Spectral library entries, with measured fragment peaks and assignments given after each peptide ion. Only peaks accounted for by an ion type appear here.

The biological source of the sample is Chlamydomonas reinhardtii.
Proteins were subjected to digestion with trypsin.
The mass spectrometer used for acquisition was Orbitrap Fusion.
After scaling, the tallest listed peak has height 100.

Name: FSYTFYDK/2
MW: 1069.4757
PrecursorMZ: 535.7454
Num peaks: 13
120.081 100 imm. F
129.102 15 y1-H2O
136.076 29 imm. Y
147.113 10 y1
207.113 42 a2
235.108 15 b2
262.140 17 y2
425.203 21 y3
426.166 8 FYD internal
572.271 23 y4
673.319 31 y5
836.382 46 y6
923.414 37 y7
Confidence: 0.99

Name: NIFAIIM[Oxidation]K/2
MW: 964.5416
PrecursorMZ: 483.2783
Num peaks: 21
86.097 44 imm. L/I
87.056 4 a1
120.081 14 imm. F
129.102 6 y1-H2O
147.113 4 y1
200.139 100 a2
219.113 6 FA internal
228.134 15 b2
230.150 8 y2-CH4SO
261.127 5 IM[Oxidation] internal
294.147 19 y2
332.197 15 IFA internal
343.234 8 y3-CH4SO
375.202 3 b3
407.232 16 y3
445.280 3 IFAI internal
520.316 6 y4
527.354 8 y5-CH4SO
591.354 10 y5
674.421 23 y6-CH4SO
738.419 15 y6
Confidence: 0.99

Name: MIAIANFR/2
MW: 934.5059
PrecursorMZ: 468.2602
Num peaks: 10
120.081 11 imm. F
175.119 6 y1
217.137 100 a2
245.132 13 b2
316.168 14 b3
436.229 8 y3
507.267 23 y4
620.351 24 y5
691.389 100 y6
804.472 14 y7
Confidence: 0.99

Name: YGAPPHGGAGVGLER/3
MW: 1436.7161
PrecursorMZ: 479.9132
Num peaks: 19
110.071 9 imm. H
136.076 93 imm. Y
143.118 8 GL-CO internal
171.113 6 GL internal
175.119 18 y1
193.097 6 a2
221.092 32 b2
474.241 11 p-NH3^3+
474.267 15 y4
476.751 30 y10^2+
516.273 6 y11-H2O^2+
516.773 7 y11-H2O^2+ M+1
525.278 18 y11^2+
573.804 100 y12^2+
637.833 18 y14^2+
758.416 10 y8
815.437 23 y9
952.494 6 y10
1049.551 15 y11
Confidence: 0.99